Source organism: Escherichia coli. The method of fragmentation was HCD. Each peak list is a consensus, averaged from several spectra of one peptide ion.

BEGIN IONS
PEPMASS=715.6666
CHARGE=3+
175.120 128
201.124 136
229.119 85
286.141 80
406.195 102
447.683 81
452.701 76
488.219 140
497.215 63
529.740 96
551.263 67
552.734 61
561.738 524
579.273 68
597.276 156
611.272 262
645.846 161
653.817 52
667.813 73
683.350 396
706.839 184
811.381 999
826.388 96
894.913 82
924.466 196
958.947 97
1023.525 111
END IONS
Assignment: VEGAHSGEHAM(ox)VLPYGSTMR
Reliability: 99%
Close rivals: n/a
Mods: oxidation on M11
Theoretical neutral mass: 2143.9779 Da
Order not fixed by the main ion series: V1-E2, H5-H9, P14-Y15, S17-M19
Assignments: y1 (175.12) | y5 (551.26) | y7 (811.38) | y7^2 (406.20) | y8 (924.47) | y9 (1023.53) | y16^2 (894.91) | y18^2 (958.95) | b2 (229.12) | b3 (286.14) | b9^2 (452.70) | b10^2 (488.22) | b11^2 (561.74) | b12^2 (611.27) | b13^2 (667.81) | b16^2 (826.39) | b11-18^2 (552.73) | a2 (201.12)